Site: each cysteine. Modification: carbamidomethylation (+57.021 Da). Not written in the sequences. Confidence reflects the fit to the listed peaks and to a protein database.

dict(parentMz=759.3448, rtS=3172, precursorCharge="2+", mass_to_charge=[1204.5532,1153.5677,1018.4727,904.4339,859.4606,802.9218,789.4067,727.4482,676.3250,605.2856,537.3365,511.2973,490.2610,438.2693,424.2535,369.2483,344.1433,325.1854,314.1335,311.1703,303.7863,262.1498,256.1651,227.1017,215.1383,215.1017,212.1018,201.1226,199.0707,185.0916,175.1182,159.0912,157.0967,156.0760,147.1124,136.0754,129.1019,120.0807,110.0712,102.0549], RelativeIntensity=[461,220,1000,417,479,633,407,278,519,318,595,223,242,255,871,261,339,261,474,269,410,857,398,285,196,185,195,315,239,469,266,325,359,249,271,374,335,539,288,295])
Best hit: SPEWNDLADIDSR (prob. 0.99)
Modifications: none
Precursor mass error: -2.9 ppm
Explained intensity: 44%
Bonds covered: 10 of 12
Source protein: FGFR1 oncogene partner-like isoform X1 (LOC116294593, A0A6P8HZI7)
Protein positions: 342-354
Neutral mass: 1516.675 Da
Ions assigned: y1+ 175.1182, y2+ 262.1498, y4+ 490.2610, y5+ 605.2856, y6+ 676.3250, y7+ 789.4067, y8+ 904.4339, y9+ 1018.4727, y10+ 1204.5532, b2+ 185.0916, b3+ 314.1335, a2+ 157.0967, DID internal 344.1433, Imm-E 102.0549, Imm-W 159.0912

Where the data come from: The sample is from Actinia fragacea. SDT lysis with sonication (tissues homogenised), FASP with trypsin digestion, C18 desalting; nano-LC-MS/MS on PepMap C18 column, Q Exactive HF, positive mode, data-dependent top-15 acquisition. Recorded for this sample: extract: SDT buffer protein extract, trypsin digest. Protein digestion was performed with trypsin. Spectra were acquired by HCD fragmentation; the instrument was Q Exactive HF.